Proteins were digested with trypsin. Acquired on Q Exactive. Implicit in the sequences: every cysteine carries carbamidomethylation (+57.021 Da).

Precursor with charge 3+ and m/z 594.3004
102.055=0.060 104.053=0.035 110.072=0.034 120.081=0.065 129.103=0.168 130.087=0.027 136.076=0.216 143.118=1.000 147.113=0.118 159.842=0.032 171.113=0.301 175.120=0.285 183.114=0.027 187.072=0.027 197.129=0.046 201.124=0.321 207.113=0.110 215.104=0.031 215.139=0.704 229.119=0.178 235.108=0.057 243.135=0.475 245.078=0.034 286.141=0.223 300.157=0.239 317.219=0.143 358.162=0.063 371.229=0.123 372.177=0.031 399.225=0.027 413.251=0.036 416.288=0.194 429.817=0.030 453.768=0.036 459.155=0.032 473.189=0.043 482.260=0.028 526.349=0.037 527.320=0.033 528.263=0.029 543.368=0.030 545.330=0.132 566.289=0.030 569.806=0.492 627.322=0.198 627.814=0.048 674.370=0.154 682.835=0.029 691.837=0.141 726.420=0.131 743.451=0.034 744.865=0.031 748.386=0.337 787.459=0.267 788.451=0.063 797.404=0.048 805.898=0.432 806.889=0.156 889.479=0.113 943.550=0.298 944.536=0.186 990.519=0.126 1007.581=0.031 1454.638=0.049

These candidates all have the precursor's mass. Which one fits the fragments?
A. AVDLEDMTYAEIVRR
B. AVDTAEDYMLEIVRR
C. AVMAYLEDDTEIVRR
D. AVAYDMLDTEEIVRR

Option A. b and y ions matched: 14 for A, 6 for B, 4 for C and 4 for D.

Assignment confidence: 99%
Matched peaks: 175.120 -> y1, 543.368 -> y4, 743.451 -> y6, 453.768 -> y7²⁺, 1007.581 -> y8, 569.806 -> y9²⁺, 627.322 -> y10²⁺, 691.837 -> y11²⁺, 748.386 -> y12²⁺, 805.898 -> y13²⁺, 171.113 -> b2, 286.141 -> b3, 399.225 -> b4, 528.263 -> b5, 526.349 -> y4-NH3, 726.420 -> y6-NH3, 889.479 -> y7-NH3, 682.835 -> y11-H2O²⁺, 143.118 -> a2, 371.229 -> a4, 201.124 -> int DL-CO, 207.113 -> int YA-CO, 215.104 -> int VD, 215.139 -> int LE-CO, 229.119 -> int DL, 235.108 -> int YA, 243.135 -> int LE, 245.078 -> int ED, 358.162 -> int DLE, 473.189 -> int DLED, 102.055 -> immonium E, 104.053 -> immonium M, 136.076 -> immonium Y